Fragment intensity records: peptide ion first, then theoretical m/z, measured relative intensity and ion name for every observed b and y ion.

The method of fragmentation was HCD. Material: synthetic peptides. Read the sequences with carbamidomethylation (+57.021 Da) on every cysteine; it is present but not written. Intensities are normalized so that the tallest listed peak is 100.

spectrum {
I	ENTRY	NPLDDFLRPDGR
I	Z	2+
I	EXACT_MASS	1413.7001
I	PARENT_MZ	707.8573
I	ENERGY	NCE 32
# m/z  RelativeIntensity  ion
175.119  7  y(1)
212.103  5  b(2)
232.140  100  y(2)
325.187  6  b(3)
430.741  36  y(7)++
440.214  4  b(4)
444.220  18  y(4)
488.254  39  y(8)++
545.767  3  y(9)++
555.241  5  b(5)
600.321  2  y(5)
602.309  7  y(10)++
650.836  15  y(11)++
702.309  3  b(6)
815.393  2  b(7)
860.474  5  y(7)
971.495  7  b(8)
975.501  2  y(8)
1090.528  3  y(9)
1183.574  51  b(10)
1240.596  3  b(11)
}

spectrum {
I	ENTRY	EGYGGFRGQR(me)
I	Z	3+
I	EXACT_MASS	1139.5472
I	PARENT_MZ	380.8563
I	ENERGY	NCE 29
# m/z  RelativeIntensity  ion
189.135  5  y(1)
265.662  1  y(4)++
339.196  3  y(5)++
367.706  19  y(6)++
374.215  6  y(3)
396.217  100  y(7)++
477.749  16  y(8)++
506.260  10  y(9)++
}

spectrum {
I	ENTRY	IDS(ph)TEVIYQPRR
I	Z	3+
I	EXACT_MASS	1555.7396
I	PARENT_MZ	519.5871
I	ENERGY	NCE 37
# m/z  RelativeIntensity  ion
175.119  100  y(1)
229.118  29  b(2)
360.201  19  y(5)++
416.743  41  y(6)++
428.273  20  y(3)
466.277  53  y(7)++
530.799  34  y(8)++
556.331  9  y(4)
581.322  22  y(9)++
719.395  39  y(5)
832.479  30  y(6)
931.547  11  y(7)
}

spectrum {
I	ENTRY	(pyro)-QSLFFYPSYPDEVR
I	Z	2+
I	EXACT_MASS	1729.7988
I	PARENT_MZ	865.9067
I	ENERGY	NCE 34
# m/z  RelativeIntensity  ion
175.119  8  y(1)
274.187  9  y(2)
312.155  13  b(3)
403.230  12  y(3)
459.224  47  b(4)
481.733  4  y(8)++
606.292  5  b(5)
615.310  18  y(5)
778.373  4  y(6)
865.405  12  y(7)
866.408  7  b(7)
962.458  100  y(8)
1125.521  23  y(9)
1272.589  8  y(10)
}